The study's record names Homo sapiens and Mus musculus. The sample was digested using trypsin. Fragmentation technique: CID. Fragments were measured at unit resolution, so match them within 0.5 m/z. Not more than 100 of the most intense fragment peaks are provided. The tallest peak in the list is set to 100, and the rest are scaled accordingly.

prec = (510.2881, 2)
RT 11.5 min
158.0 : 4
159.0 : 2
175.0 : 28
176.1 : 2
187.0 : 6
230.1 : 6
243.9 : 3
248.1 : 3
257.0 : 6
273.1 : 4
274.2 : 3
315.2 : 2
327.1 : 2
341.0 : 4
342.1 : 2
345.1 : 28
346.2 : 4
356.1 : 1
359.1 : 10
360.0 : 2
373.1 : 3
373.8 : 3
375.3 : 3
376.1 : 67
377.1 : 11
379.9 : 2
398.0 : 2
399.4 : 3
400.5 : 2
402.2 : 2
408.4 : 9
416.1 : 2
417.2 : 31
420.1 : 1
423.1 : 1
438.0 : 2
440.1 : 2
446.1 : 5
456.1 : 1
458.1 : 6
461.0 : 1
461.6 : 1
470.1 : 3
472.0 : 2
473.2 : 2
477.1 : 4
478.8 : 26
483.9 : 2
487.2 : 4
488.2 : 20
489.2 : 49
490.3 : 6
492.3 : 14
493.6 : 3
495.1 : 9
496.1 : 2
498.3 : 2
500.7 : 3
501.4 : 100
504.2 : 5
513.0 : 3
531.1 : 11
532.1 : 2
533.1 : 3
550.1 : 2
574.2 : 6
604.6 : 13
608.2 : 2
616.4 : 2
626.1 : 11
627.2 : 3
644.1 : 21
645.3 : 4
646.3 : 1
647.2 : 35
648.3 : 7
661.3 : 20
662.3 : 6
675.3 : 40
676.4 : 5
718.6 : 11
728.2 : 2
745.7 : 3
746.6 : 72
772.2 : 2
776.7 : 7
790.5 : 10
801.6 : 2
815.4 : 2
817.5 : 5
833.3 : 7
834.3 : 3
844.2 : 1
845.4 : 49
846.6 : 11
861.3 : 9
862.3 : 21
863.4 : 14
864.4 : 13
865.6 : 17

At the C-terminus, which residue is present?
Arginine, written R.

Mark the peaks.
y1 = 175.0 | y2 = 274.2 | y4 = 487.2 | y5 = 574.2 | y6 = 675.3 | b1 = 345.1 | b2 = 446.1 | b4 = 647.2 | b6 = 845.4 | y1-NH3 = 158.0 | p-H2O^2+ = 501.4 | b4 isotope = 648.3 | y6 isotope = 676.4

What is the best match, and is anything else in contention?
(tmt)-DTSNVVR
Probability: 95%

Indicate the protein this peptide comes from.
CaM kinase-like vesicle-associated protein (CAMKV, Q8NCB2, Homo sapiens), residues 121 to 127 (shared; other genes: 1).

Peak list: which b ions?
b1, b2, b4 and b6.

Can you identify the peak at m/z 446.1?
The ion b2 accounts for m/z 446.1: the first 2 residues (DT), charge 1+.